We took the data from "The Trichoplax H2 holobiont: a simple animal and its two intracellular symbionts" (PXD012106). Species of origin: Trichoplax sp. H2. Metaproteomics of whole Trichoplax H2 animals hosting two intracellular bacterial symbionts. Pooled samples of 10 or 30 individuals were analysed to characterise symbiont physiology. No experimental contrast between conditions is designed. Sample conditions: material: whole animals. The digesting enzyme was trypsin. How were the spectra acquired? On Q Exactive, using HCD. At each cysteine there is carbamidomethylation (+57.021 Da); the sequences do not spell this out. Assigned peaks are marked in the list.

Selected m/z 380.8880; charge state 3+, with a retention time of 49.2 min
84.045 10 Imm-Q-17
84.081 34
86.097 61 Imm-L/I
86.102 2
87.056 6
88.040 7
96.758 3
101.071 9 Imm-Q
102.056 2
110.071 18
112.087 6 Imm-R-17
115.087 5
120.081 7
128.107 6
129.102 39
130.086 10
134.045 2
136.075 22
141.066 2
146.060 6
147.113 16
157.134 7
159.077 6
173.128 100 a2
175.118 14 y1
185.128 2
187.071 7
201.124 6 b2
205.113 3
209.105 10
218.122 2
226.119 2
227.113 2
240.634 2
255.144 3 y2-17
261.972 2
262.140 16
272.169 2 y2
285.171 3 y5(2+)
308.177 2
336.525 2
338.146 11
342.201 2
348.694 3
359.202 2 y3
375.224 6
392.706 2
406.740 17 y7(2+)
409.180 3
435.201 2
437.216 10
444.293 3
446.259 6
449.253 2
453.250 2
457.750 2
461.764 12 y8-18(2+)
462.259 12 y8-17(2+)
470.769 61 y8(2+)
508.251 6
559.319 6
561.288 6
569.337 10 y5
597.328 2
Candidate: SIQSRPISPR, 99%
Modified residues: none
Precursor mass error: +0.9 ppm
Matched intensity: 50%
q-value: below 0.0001